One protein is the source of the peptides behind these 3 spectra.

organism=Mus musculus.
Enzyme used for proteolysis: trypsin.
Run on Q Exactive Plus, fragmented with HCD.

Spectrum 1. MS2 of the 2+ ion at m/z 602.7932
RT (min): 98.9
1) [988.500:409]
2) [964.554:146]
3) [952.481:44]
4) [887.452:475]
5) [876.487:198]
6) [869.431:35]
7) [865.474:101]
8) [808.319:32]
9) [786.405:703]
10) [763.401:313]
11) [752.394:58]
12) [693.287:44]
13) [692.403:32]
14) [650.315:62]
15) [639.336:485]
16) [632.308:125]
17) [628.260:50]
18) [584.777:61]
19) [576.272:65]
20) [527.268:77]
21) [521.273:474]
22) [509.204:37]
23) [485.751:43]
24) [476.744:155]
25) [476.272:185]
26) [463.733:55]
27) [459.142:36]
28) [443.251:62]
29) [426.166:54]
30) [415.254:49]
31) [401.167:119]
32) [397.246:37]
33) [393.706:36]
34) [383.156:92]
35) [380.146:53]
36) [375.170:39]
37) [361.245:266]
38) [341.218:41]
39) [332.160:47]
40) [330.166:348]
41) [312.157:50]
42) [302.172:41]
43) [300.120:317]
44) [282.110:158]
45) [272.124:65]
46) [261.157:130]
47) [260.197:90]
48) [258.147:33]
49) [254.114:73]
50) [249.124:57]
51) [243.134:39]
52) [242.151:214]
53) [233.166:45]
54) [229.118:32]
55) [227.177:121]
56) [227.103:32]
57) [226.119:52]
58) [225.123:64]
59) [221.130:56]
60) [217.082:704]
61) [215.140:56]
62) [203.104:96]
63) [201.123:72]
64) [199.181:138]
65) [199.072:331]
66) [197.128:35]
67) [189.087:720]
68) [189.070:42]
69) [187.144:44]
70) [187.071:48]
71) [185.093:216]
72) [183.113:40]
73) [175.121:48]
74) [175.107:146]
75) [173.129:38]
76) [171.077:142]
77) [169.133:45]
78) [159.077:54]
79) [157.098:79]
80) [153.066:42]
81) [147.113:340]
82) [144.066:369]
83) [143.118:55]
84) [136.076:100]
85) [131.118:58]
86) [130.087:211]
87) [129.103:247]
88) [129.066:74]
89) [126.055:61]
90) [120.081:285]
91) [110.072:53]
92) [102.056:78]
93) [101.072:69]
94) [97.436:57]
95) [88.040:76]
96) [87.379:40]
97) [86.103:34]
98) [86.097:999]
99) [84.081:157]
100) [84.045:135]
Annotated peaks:
84.081 → imm. K-NH3
86.097 → imm. L/I
88.040 → a(1)
120.081 → imm. F
129.103 → y(1)-H2O
130.087 → y(1)-NH3
136.076 → imm. Y
147.113 → y(1)
175.107 → TT-CO internal
185.093 → TT-H2O internal
187.144 → TL-CO internal
189.087 → a(2)
197.128 → TL-H2O internal
199.072 → b(2)-H2O
203.104 → TT internal
215.140 → TL internal
217.082 → b(2)
221.130 → TF-CO internal
249.124 → TF internal
260.197 → y(2)
300.120 → b(3)-H2O
312.157 → DTL-H2O internal
330.166 → DTL internal
361.245 → y(3)
380.146 → YDT internal
393.706 → y(6)(2+)
401.167 → b(4)-H2O
426.166 → FYD internal
476.272 → y(4)
485.751 → y(8)-H2O(2+)
639.336 → y(5)
786.405 → y(6)
887.452 → y(7)
988.500 → y(8)
Rank 1: DTTTFYDTLK - 99%

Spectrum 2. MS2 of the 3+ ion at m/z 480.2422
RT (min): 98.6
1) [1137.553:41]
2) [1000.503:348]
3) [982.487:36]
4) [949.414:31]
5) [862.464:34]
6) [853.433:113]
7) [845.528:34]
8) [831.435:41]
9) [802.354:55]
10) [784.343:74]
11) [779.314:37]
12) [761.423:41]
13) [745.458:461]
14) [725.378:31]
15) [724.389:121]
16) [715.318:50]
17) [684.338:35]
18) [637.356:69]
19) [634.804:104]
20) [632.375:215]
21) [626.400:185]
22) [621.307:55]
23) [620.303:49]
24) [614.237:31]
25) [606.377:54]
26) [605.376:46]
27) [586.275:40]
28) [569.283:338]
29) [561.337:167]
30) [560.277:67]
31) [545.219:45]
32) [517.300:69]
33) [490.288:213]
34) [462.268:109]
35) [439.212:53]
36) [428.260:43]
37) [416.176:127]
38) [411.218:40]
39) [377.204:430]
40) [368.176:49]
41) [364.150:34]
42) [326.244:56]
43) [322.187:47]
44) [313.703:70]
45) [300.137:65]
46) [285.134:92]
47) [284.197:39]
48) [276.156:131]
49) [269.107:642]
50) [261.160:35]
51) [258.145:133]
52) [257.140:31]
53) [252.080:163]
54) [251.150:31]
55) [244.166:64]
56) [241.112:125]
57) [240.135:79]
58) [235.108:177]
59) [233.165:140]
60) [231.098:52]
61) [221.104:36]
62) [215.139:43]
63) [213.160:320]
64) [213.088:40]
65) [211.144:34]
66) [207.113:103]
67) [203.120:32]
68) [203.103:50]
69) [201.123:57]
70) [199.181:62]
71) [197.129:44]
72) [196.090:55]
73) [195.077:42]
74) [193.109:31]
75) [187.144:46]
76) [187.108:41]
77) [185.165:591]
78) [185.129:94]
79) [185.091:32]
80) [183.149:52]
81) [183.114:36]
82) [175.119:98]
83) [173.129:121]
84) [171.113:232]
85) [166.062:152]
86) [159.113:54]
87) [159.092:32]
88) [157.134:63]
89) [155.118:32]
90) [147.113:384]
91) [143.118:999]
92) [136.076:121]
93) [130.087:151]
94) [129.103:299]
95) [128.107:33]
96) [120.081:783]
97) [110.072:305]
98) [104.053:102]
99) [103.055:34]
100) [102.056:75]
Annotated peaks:
102.056 → imm. E
104.053 → imm. M
110.072 → imm. H
120.081 → imm. F
129.103 → y(1)-H2O
130.087 → y(1)-NH3
143.118 → a(2)
147.113 → y(1)
171.113 → b(2)
187.144 → IT-CO internal
197.129 → IT-H2O internal
203.103 → TE-CO internal
207.113 → SF-CO internal
213.088 → TE-H2O internal
215.139 → IT internal
231.098 → TE internal
233.165 → FI-CO internal
235.108 → SF internal
241.112 → MH-CO internal
257.140 → HF-CO internal
258.145 → y(2)-H2O
261.160 → FI internal
269.107 → MH internal
276.156 → y(2)
285.134 → HF internal
364.150 → FES internal
368.176 → VMH internal
377.204 → y(3)
411.218 → a(4)
416.176 → MHF internal
439.212 → b(4)
490.288 → y(4)
545.219 → MHFE internal
560.277 → y(9)-H2O(2+)
569.283 → y(9)(2+)
634.804 → y(10)(2+)
637.356 → y(5)
684.338 → y(11)(2+)
715.318 → b(6)
724.389 → y(6)
784.343 → b(7)-H2O
802.354 → b(7)
853.433 → y(7)
982.487 → y(8)-H2O
1000.503 → y(8)
1137.553 → y(9)
Rank 1: AVMHFESFITEK - 99%

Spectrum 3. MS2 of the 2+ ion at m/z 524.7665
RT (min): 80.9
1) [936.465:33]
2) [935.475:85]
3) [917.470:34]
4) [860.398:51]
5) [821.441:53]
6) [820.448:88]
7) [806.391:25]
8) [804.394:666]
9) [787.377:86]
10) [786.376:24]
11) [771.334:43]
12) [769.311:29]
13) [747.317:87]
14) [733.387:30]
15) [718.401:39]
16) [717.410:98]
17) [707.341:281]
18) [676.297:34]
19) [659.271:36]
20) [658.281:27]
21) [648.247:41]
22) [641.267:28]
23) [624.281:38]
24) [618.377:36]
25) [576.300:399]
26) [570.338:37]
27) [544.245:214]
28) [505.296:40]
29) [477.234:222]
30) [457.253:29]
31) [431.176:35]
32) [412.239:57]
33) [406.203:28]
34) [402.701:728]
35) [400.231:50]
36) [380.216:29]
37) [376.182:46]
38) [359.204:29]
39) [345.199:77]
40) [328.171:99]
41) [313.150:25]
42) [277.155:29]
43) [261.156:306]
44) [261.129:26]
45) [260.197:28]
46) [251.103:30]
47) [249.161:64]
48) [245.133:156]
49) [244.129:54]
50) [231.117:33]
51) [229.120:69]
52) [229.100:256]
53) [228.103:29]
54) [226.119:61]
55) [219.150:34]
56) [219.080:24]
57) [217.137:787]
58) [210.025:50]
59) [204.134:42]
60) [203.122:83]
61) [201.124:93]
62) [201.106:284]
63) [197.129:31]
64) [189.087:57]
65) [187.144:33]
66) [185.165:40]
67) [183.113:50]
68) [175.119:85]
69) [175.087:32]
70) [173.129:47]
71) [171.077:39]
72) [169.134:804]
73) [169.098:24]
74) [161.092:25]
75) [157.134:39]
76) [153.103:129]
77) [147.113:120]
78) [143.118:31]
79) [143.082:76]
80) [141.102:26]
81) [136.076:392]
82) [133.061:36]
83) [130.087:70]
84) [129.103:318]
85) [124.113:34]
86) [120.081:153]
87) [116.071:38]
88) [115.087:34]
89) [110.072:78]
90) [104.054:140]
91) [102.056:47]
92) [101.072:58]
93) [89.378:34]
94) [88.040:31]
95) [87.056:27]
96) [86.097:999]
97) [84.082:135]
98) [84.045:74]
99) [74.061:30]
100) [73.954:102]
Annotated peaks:
74.061 → imm. T
84.082 → imm. K-NH3
86.097 → imm. L/I
87.056 → imm. N
88.040 → imm. D
104.054 → imm. M
129.103 → y(1)-H2O
130.087 → y(1)-NH3
147.113 → y(1)
173.129 → VT-CO internal
183.113 → VT-H2O internal
201.106 → MP-CO internal
201.124 → VT internal
203.122 → MV-CO internal
217.137 → a(2)
229.100 → MP internal
231.117 → MV internal
244.129 → y(2)-NH3
245.133 → b(2)
261.156 → y(2)
328.171 → PMV internal
376.182 → y(3)
402.701 → y(7)(2+)
477.234 → y(4)
544.245 → PMVTD internal
576.300 → y(5)
707.341 → y(6)
786.376 → y(7)-H2O
804.394 → y(7)
Rank 1: LMPMVTDNK - 99%

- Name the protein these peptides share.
  Serine/threonine-protein kinase ATR (Atr, Q9JKK8).